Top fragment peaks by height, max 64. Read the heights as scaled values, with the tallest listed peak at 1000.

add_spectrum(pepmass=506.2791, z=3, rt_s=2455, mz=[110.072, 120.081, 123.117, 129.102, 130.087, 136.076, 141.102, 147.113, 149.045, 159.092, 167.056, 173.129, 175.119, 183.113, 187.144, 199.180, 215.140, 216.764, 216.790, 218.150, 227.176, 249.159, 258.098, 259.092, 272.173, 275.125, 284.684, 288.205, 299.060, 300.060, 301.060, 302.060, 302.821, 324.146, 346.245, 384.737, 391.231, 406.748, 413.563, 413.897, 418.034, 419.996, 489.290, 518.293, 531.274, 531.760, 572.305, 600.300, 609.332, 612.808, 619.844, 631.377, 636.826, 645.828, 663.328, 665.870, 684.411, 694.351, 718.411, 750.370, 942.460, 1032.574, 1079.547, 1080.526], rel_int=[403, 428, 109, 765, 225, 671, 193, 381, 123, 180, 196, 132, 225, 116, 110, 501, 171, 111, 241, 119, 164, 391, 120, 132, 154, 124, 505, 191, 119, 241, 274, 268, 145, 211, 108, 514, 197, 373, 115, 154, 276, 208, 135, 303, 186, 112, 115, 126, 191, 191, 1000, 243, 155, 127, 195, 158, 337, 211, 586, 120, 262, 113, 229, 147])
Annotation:
147.113 → y1
218.150 → y2
346.245 → y3
518.293 → y5
631.377 → y6
718.411 → y7
1032.574 → y10
645.828 → y12++
227.176 → b2
129.102 → y1-H2O
130.087 → y1-NH3
572.305 → y11-H2O++
636.826 → y12-H2O++
199.180 → a2
Hits:
1) ILEETNVSLGDKAK - 99%
Modified residues: none
Formula: C65H113N17O24
Cleavages seen: 8 of 13
Protein: Transport and Golgi organization protein 1 homolog (Mia3, Q8BI84)
Residues: 1298-1311
Stretches of unproven order: T5-V7, G10-D11

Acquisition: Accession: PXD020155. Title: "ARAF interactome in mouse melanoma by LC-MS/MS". Species: Mus musculus. Experimental condition: strain: NRAS-mutated mouse melanoma cells; material: cultured melanoma cells; medium: HAM F-12 with 10% fetal bovine serum; extract: anti-ARAF immunoprecipitation, on-bead tryptic digest. The sample was digested using trypsin. Instrument = Q Exactive HF-X; fragmentation = HCD.